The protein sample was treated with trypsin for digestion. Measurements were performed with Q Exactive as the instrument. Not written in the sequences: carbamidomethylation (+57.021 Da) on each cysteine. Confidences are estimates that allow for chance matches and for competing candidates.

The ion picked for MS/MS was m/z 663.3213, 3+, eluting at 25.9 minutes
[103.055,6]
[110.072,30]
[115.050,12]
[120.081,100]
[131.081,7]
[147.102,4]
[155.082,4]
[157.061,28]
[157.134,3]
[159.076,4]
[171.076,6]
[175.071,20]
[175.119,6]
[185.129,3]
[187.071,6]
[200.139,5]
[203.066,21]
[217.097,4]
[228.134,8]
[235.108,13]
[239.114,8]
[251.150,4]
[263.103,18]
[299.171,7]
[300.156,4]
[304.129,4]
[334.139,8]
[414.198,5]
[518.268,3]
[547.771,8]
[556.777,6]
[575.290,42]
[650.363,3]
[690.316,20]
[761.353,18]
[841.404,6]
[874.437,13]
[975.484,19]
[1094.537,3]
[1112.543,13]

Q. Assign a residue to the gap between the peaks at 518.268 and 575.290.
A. The interval measures 57.022 and matches glycine (G), residue mass 57.021.

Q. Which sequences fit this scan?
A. SDFDALNIHTLAN[Deamidated]GGTQGR
Confidence: 99%

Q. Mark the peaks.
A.
110.072 → imm. H
115.050 → internal-GG
120.081 → imm. F
131.081 → internal-GT-CO
157.134 → internal-AL-CO
159.076 → internal-GT
175.071 → a2
175.119 → y1
185.129 → internal-AL
187.071 → internal-DA
200.139 → internal-LN-CO
203.066 → b2
228.134 → internal-LN
235.108 → internal-DF-CO
239.114 → internal-HT
251.150 → internal-IH
263.103 → internal-DF
299.171 → internal-ALN
300.156 → internal-DAL
334.139 → internal-FDA
414.198 → internal-DALN
518.268 → y5
547.771 → y11-H2O++
556.777 → y11++
575.290 → y6
690.316 → y7
761.353 → y8
874.437 → y9
975.484 → y10
1094.537 → y11-H2O
1112.543 → y11

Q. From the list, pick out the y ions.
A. y1, y5, y6, y7, y8, y9, y10 and y11.

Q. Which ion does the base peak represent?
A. The signal at m/z 120.081 is annotated imm. F: the immonium ion of phenylalanine.

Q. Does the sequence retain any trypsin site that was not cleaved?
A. No missed cleavages.